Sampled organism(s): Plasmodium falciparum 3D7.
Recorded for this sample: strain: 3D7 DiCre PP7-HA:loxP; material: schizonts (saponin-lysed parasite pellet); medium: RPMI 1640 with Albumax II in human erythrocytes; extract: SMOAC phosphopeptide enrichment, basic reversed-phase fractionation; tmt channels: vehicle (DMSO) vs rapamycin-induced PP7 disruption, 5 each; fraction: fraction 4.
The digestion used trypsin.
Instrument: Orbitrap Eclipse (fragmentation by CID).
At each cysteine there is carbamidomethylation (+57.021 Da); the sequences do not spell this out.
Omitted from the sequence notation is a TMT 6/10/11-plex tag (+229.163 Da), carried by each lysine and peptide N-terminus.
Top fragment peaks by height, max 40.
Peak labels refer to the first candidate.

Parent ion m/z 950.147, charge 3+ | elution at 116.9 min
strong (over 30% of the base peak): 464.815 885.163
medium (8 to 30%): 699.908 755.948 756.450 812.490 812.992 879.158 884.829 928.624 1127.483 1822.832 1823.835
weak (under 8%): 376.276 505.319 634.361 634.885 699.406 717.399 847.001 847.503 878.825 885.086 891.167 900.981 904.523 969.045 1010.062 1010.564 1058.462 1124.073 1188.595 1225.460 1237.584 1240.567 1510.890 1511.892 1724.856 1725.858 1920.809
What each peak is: 376.276 -> y(1); 505.319 -> y(2); 634.361 -> y(3); 1058.462 -> y(6); 1225.460 -> y(7); 1920.809 -> y(13); 928.624 -> b(4); 464.815 -> b(4) 2+; 634.885 -> b(7) 2+; 699.406 -> b(8) 2+; 1510.890 -> b(9); 755.948 -> b(9) 2+; 812.490 -> b(10) 2+; 717.399 -> y(4)-H3PO4; 1127.483 -> y(7)-H3PO4; 1240.567 -> y(8)-H3PO4; 1822.832 -> y(13)-H3PO4; 847.001 -> b(11)-H3PO4 2+; 699.908 -> b(8) 2+ M+1; 756.450 -> b(9) 2+ M+1; 812.992 -> b(10) 2+ M+1; 847.503 -> b(11)-H3PO4 2+ M+1; 1511.892 -> b(9) M+1; 1823.835 -> y(13)-H3PO4 M+1
Putative peptide: IKLDPNEEILS[Phospho]NET[Phospho]EEK
Certainty: confident, 99%
Also possible: none close
Elemental formula: C109[13C]12H203N24[15N]3O46P2
Intensity explained: 53%
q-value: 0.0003
Taxon: Plasmodium falciparum
Observed mass: 2847.419 Da